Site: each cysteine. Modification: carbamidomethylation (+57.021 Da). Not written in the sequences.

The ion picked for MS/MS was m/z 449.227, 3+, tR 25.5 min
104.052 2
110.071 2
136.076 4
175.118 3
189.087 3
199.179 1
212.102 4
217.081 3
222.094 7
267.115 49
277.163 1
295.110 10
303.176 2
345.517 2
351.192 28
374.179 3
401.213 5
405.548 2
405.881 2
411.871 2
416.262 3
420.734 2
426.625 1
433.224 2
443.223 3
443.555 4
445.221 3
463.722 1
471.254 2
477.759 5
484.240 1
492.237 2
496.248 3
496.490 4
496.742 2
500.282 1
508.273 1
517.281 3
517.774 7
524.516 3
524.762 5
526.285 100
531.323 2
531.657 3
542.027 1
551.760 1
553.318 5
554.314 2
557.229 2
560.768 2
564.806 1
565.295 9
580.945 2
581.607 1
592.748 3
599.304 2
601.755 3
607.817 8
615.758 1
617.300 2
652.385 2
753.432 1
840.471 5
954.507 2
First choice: MYPNSTVHIQR - 0.99
Mods: none; Bond coverage: 10 of 10; Observed mass: 1344.659 Da; Residues whose order the peaks leave open: none
Labelled peaks:
m/z 175.12: y1
m/z 303.18: y2
m/z 416.26: y3
m/z 553.32: y4
m/z 277.16: y4++
m/z 652.39: y5
m/z 753.43: y6
m/z 840.47: y7
m/z 420.73: y7++
m/z 954.51: y8
m/z 477.76: y8++
m/z 526.29: y9++
m/z 351.19: y9+++
m/z 607.82: y10++
m/z 405.55: y10+++
m/z 295.11: b2
m/z 517.28: y9-H2O++
m/z 517.77: y9-NH3++
m/z 599.30: y10-NH3++
m/z 267.12: a2
m/z 443.22: precursor-H2O+++
m/z 443.56: precursor-NH3+++
m/z 189.09: ST internal
m/z 212.10: PN internal
m/z 104.05: imm M
m/z 110.07: imm H
m/z 136.08: imm Y
m/z 405.88: y10+++ isotope

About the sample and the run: The sample: run type: standard. Tandem mass spectra were obtained by HCD. These are synthetic peptides, not a digest.